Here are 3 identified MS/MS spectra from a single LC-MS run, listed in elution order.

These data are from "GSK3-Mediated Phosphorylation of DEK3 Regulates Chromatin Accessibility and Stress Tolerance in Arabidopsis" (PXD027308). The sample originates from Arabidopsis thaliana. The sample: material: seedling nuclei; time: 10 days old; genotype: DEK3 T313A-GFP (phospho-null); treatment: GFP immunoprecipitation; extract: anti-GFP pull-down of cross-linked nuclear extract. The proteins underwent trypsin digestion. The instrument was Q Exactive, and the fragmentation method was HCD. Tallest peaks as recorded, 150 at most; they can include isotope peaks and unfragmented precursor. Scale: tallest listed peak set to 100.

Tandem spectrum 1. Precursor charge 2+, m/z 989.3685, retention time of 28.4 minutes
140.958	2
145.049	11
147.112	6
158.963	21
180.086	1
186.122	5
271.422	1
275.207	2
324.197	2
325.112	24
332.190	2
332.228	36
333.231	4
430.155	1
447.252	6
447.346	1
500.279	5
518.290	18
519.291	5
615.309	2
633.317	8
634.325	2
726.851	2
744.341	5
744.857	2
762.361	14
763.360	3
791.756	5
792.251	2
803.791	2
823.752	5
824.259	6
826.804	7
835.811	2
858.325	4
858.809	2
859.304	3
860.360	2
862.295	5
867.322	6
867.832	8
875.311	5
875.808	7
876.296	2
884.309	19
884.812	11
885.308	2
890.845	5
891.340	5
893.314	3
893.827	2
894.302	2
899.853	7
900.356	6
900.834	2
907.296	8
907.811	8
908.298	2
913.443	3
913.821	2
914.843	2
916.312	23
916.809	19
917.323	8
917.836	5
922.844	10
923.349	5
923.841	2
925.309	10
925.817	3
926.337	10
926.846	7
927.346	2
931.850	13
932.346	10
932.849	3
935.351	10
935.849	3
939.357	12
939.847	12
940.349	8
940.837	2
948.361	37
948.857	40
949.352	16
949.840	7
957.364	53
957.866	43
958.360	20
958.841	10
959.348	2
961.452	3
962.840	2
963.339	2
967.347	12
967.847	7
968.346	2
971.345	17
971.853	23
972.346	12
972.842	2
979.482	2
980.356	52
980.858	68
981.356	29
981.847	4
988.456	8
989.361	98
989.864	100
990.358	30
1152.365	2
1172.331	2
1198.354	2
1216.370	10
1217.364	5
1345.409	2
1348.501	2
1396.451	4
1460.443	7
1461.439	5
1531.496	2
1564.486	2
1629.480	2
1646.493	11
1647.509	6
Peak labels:
- y1 +K, 147.112
- y2 +K, 275.207
- y3 +G, 332.228
- y4 +D, 447.252
- y5 +A, 518.290
- y6 +D, 633.317
- y7 +E, 762.361
- y12, 1348.501
- y16^2, 867.322
- y17^2 +E, 931.850
- b4, 430.155
- b11, 1216.370
- b12 +E, 1345.409
- b13 +D, 1460.443
- b15 +AD, 1646.493
- b17^2 +GK, 916.312
- y5-H2O, 500.279
- y6-H2O, 615.309
- y7-H2O, 744.341
- y16-H2O^2, 858.325
- y16-NH3^2, 858.809
- y17-CH4SO^2, 899.853
- y17-H2O^2, 922.844
- b11-CH4SO, 1152.365
- b11-H2O, 1198.354
- b15-NH3, 1629.480
- b17-H2O^2, 907.296
- b17-NH3^2, 907.811
- parent-CH4SO^2, 957.364
- parent-H2O^2, 980.356
- parent-NH3^2, 980.858
- parent^2, 989.361
- int(GK), 186.122
- y3 isotope, 333.231
- y5 isotope, 519.291
- y6 isotope, 634.325
- y7 isotope, 763.360
- y16-NH3^2 isotope, 859.304
- y16^2 isotope, 867.832
- y17-CH4SO^2 isotope, 900.356
- b17^2 isotope, 916.809
- y17-H2O^2 isotope, 923.349
- y17^2 isotope, 932.346
- y17^2 2nd isotope, 932.849
- parent-CH4SO^2 isotope, 957.866
- parent-CH4SO^2 2nd isotope, 958.360
- parent-NH3^2 isotope, 981.356
- parent^2 isotope, 989.864
- parent^2 2nd isotope, 990.358
- b11 isotope, 1217.364
- b13 isotope, 1461.439
- b15 isotope, 1647.509
What it could be: {"DEGQAEATNM[Oxidation]DEDADGKK with a calcium ion in place of two protons (+37.947 Da) (unlocalised)": 0.90}

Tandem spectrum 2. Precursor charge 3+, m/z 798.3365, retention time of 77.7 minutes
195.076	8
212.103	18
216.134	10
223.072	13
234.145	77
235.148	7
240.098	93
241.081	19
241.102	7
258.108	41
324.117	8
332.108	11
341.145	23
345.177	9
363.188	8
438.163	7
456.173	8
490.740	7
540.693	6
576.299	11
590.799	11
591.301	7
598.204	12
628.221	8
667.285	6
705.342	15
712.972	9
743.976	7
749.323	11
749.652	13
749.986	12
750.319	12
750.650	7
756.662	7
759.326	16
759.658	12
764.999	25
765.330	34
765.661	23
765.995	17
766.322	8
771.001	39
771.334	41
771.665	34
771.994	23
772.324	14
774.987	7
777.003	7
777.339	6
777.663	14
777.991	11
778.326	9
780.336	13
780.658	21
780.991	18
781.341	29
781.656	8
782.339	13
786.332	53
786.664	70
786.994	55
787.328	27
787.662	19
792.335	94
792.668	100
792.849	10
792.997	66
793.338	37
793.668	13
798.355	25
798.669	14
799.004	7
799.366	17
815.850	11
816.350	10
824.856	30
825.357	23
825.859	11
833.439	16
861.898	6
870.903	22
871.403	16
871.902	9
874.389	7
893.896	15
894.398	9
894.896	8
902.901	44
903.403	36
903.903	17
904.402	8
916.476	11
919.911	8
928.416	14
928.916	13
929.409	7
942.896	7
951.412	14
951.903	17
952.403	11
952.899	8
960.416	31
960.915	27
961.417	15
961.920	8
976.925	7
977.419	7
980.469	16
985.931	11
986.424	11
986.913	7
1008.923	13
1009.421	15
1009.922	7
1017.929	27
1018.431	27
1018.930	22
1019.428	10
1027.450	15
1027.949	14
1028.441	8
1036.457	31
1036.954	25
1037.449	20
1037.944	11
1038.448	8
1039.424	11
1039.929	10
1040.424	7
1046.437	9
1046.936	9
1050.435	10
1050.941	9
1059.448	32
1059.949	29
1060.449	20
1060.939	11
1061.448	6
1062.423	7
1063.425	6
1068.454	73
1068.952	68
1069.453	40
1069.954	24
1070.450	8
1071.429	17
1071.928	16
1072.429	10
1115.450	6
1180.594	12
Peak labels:
- y2 +SK, 234.145
- y3 +E, 363.188
- y5 +NV, 576.299
- y6 +E, 705.342
- y7 +K, 833.439
- y8 +M[Oxidation], 980.469
- y8^2, 490.740
- y10 +TV, 1180.594
- y10^2, 590.799
- y13^2 +VE[Cation:Ca]D, 781.341
- y14^2 +S, 824.856
- y15^2 +V, 874.389
- y16^2 +G, 902.901
- y17^2 +D, 960.416
- y18^2 +D, 1017.929
- y19^2 +T, 1068.454
- b2 +EQ, 258.108
- y2-H2O, 216.134
- y3-H2O, 345.177
- y8-CH4SO, 916.476
- y14-H2O^2, 815.850
- y16-CH4SO^2, 870.903
- y16-H2O^2, 893.896
- y17-CH4SO^2, 928.416
- y17-H2O^2, 951.412
- y18-CH4SO^2, 985.931
- y18-H2O^2, 1008.923
- y19-CH4SO^2, 1036.457
- y19-H2O^2, 1059.448
- b2-H2O, 240.098
- b2-NH3, 241.081
- b3-H2O, 341.145
- b4-H2O, 456.173
- b6-H2O, 628.221
- b19-H2O^2, 1071.429
- parent-CH4SO^3, 777.003
- parent-H2O^3, 792.335
- int(TDD), 332.108
- y2 isotope, 235.148
- b2-H2O isotope, 241.102
- y10^2 isotope, 591.301
- parent-CH4SO^3 isotope, 777.339
- parent-H2O^3 isotope, 792.668
- parent-H2O^3 2nd isotope, 792.997
- parent-H2O^3 3rd isotope, 793.338
- y14-H2O^2 isotope, 816.350
- y14^2 isotope, 825.357
- y14^2 2nd isotope, 825.859
- y16-CH4SO^2 isotope, 871.403
- y16-CH4SO^2 2nd isotope, 871.902
- y16-H2O^2 isotope, 894.398
- y16-H2O^2 2nd isotope, 894.896
- y16^2 isotope, 903.403
- y16^2 2nd isotope, 903.903
- y16^2 3rd isotope, 904.402
- y17-CH4SO^2 isotope, 928.916
- y17^2 isotope, 960.915
- y17^2 2nd isotope, 961.417
- y17^2 3rd isotope, 961.920
- y18-CH4SO^2 isotope, 986.424
- y18-H2O^2 isotope, 1009.421
- y18-H2O^2 2nd isotope, 1009.922
- y18^2 isotope, 1018.431
- y18^2 2nd isotope, 1018.930
- y18^2 3rd isotope, 1019.428
- y19-CH4SO^2 isotope, 1036.954
- y19-CH4SO^2 2nd isotope, 1037.449
- y19-CH4SO^2 3rd isotope, 1037.944
- y19-H2O^2 isotope, 1059.949
- y19-H2O^2 2nd isotope, 1060.449
- y19^2 isotope, 1068.952
- y19^2 2nd isotope, 1069.453
- y19^2 3rd isotope, 1069.954
- b19-H2O^2 isotope, 1071.928
- b19-H2O^2 2nd isotope, 1072.429
What it could be: {"EQTDDGVSVEDTVM[Oxidation]KENVESK with a calcium ion in place of two protons (+37.947 Da) (unlocalised)": 0.90}

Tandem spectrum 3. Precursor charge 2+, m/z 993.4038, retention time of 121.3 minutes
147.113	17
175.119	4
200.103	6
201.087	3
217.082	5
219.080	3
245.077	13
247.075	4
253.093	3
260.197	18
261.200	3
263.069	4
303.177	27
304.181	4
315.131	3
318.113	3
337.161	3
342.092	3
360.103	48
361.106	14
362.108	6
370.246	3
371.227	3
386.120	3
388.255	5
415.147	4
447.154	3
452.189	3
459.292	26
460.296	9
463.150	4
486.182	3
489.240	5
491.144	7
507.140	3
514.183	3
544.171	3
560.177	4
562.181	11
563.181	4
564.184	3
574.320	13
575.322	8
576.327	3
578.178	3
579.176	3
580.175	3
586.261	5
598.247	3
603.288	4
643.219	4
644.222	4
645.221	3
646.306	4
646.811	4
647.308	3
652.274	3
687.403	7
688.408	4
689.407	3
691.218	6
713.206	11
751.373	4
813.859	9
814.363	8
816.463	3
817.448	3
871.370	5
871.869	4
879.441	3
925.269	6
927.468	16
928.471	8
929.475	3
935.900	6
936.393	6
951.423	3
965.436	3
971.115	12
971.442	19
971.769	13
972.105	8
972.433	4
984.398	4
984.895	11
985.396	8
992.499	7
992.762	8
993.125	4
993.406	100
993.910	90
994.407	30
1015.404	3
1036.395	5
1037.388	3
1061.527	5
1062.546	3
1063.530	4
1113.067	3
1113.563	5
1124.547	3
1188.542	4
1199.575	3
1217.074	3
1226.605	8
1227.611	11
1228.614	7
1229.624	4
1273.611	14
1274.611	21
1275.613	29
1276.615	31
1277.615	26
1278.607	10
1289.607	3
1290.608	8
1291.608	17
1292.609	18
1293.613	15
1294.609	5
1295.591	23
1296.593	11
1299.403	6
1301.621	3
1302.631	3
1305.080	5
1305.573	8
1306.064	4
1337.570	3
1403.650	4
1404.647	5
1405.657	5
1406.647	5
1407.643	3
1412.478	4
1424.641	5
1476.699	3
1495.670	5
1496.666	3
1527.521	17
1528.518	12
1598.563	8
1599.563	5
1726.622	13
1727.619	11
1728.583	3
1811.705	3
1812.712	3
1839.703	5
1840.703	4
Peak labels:
- y1 +K, 147.113
- y2 +I, 260.197
- y3 +Q, 388.255
- y4 +A, 459.292
- y5 +D, 574.320
- y6 +I, 687.403
- y9 +NME, 1061.527
- y11 +PD[Cation:Na], 1295.591
- y12 +E, 1424.641
- y13 +A, 1495.670
- y14^2 +M, 813.859
- y15^2 +D, 871.370
- y16^2 +E, 935.900
- b2 +DE, 245.077
- b3 +D, 360.103
- b4 +M, 491.144
- b5 +A, 562.181
- b6 +E, 691.218
- b11, 1299.403
- b13 +ID, 1527.521
- b14 +A, 1598.563
- b15 +Q, 1726.622
- b16 +I, 1839.703
- y3-H2O, 370.246
- y3-NH3, 371.227
- b3-H2O, 342.092
- b5-H2O, 544.171
- a2, 217.082
- a4, 463.150
- a16, 1811.705
- parent-H2O^2, 984.398
- parent-NH3^2, 984.895
- parent^2, 993.406
- int(AQ), 200.103
- int(AE), 201.087
- int(DM-CO), 219.080
- int(DM), 247.075
- int(DAQ), 315.131
- int(DMA), 318.113
- int(EDMA), 447.154
- y2 isotope, 261.200
- b3 isotope, 361.106
- b3 2nd isotope, 362.108
- y4 isotope, 460.296
- b5 isotope, 563.181
- y5 isotope, 575.322
- y5 2nd isotope, 576.327
- y6 isotope, 688.408
- y6 2nd isotope, 689.407
- y14^2 isotope, 814.363
- y15^2 isotope, 871.869
- parent-NH3^2 isotope, 985.396
- parent^2 isotope, 993.910
- parent^2 2nd isotope, 994.407
- y11 isotope, 1296.593
- y13 isotope, 1496.666
- b13 isotope, 1528.518
- b14 isotope, 1599.563
- b15 isotope, 1727.619
- a16 isotope, 1812.712
- b16 isotope, 1840.703
What it could be: {"DEDMAEPDNMEIDAQIK and a sodium ion in place of a proton (+21.982 Da), position not fixed by the fragments": 0.90}